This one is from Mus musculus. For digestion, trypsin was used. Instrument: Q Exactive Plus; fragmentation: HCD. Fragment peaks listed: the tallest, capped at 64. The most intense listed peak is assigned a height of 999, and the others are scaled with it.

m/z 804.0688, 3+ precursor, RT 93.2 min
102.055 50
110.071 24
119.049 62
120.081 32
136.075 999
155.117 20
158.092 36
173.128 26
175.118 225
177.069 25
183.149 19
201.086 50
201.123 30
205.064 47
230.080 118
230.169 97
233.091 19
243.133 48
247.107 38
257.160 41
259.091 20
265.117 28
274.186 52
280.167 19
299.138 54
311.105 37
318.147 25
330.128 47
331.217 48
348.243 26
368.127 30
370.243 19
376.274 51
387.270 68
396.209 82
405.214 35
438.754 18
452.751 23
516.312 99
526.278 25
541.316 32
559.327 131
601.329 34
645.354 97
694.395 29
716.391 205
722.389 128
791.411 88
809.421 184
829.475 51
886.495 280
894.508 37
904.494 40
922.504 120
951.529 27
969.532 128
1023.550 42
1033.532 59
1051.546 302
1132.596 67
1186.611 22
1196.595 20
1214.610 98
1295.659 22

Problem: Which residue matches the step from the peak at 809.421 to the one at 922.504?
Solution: A difference of 113.083 is observed; it matches leucine or isoleucine (L/I), residue mass 113.084.

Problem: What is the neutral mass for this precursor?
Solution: The neutral mass is 2409.185 Da, from (m/z − 1.00728) × 3.

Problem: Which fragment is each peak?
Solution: 175.118 y1 | 274.186 y2 | 387.270 y3 | 516.312 y4 | 645.354 y5 | 716.391 y6 | 829.475 y7 | 886.495 y8 | 1033.532 y9 | 1196.595 y10 | 331.217 b1 | 559.327 b2 | 280.167 b2²⁺ | 722.389 b3 | 809.421 b4 | 405.214 b4²⁺ | 922.504 b5 | 1051.546 b6 | 526.278 b6²⁺ | 1214.610 b7 | 158.092 y1-NH3 | 257.160 y2-NH3 | 370.243 y3-NH3 | 969.532 y9-CH4SO | 1132.596 y10-CH4SO | 1295.659 y11-CH4SO | 541.316 b2-H2O | 791.411 b4-H2O | 396.209 b4-H2O²⁺ | 904.494 b5-H2O | 452.751 b5-H2O²⁺ | 694.395 a3 | 894.508 a5 | 1023.550 a6 | 1186.611 a7 | 173.128 int. SL-CO | 177.069 int. M[+15.9949]G-CO | 201.086 int. AE | 201.123 int. SL | 205.064 int. M[+15.9949]G | 243.133 int. LE | 259.091 int. EE | 311.105 int. YM[+15.9949] | 318.147 int. M[+15.9949]GL | 330.128 int. AEE | 368.127 int. YM[+15.9949]G | 102.055 immonium E | 136.075 immonium Y | 230.169 whole tag

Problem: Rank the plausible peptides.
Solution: [+229.1629]-TK[+100.0160]YSLEYYM[+15.9949]GLAEELVR
Match probability: 90%

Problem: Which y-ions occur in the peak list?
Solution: y1, y2, y3, y4, y5, y6, y7, y8, y9 and y10.

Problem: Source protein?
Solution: Pyruvate carboxylase, mitochondrial (Pc, Q05920), residues 716 to 732 (other genes whose proteins hold it: 1).

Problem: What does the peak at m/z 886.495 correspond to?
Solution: m/z 886.495 is y8: the last 8 residues (GLAEELVR), charge 1+.

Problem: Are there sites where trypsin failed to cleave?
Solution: None present.